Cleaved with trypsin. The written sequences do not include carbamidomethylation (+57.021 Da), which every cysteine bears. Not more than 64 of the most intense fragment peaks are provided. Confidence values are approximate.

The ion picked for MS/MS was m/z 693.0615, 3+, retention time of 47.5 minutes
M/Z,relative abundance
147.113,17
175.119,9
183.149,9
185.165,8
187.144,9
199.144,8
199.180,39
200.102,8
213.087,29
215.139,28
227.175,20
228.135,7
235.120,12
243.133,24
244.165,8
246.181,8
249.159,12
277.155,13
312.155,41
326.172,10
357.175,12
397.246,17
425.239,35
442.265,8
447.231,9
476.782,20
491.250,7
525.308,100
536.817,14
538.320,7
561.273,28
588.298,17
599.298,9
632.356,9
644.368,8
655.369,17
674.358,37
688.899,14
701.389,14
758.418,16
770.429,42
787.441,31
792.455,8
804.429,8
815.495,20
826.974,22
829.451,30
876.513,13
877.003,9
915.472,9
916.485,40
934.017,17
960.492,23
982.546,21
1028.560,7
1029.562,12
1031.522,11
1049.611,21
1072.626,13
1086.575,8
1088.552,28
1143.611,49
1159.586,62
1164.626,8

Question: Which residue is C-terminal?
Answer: Lysine, K.

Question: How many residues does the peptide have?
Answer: Peptide length = 18 residues.

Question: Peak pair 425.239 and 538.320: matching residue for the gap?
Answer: Delta = 113.081; match: leucine or isoleucine (L/I) (residue mass 113.084).

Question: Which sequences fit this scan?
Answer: IPDVIYIVDPHKEQIAVK (0.99)

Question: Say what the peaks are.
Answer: 147.113 [y1], 183.149 [a2], 246.181 [y2], 312.155 [internal PDV], 326.172 [b3], 397.246 [a4], 425.239 [b4], 476.782 [y8 2+], 491.250 [internal DVIY], 525.308 [y9 2+], 538.320 [b5], 588.298 [internal PDVIY], 632.356 [y11 2+], 655.369 [y17 3+], 688.899 [y12 2+], 701.389 [b6], 770.429 [y13 2+], 815.495 [y7], 826.974 [y14 2+], 876.513 [y15 2+], 934.017 [y16 2+], 982.546 [y17 2+], 1028.560 [b9], 1049.611 [y9], 1164.626 [y10]